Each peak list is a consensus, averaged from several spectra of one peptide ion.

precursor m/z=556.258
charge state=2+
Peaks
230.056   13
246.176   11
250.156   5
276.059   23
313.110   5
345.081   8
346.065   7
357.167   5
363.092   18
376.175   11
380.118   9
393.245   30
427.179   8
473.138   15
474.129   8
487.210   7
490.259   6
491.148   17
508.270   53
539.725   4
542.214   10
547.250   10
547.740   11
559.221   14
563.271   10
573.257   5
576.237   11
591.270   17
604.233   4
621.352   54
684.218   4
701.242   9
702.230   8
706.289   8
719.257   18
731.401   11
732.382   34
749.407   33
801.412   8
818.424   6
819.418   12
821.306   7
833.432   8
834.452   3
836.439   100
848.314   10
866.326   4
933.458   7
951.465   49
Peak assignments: 246.176: y2 +VK, 393.245: y3 +F, 508.270: y4 +D, 621.352: y5 +I, 749.407: y6 +Q, 836.439: y7 +S, 951.465: y8 +D, 276.059: b2 +C[Carbamidomethyl]D, 363.092: b3 +S, 491.148: b4 +Q, 604.233: b5 +I, 719.257: b6 +D, 866.326: b7 +F, 490.259: y4-H2O, 731.401: y6-H2O, 732.382: y6-NH3, 818.424: y7-H2O, 819.418: y7-NH3, 933.458: y8-H2O, 345.081: b3-H2O, 473.138: b4-H2O, 701.242: b6-H2O, 702.230: b6-NH3, 848.314: b7-H2O, 576.237: a5, 547.250: prec-H2O(2+), 547.740: prec-NH3(2+), 357.167: internal QID
Assignment: C[Carbamidomethyl]DSQIDFVK
Estimated confidence: firm
Lower-ranked matches: none close
Modified residues: carbamidomethylation on C1 | Formula: C47H74N12O17S | Calculated monoisotopic mass: 1110.5016 Da | Explained intensity: 77% | Residues whose order the peaks leave open: V8-K9

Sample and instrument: The specimen is from Zea mays. Ion dissociation was performed by CID.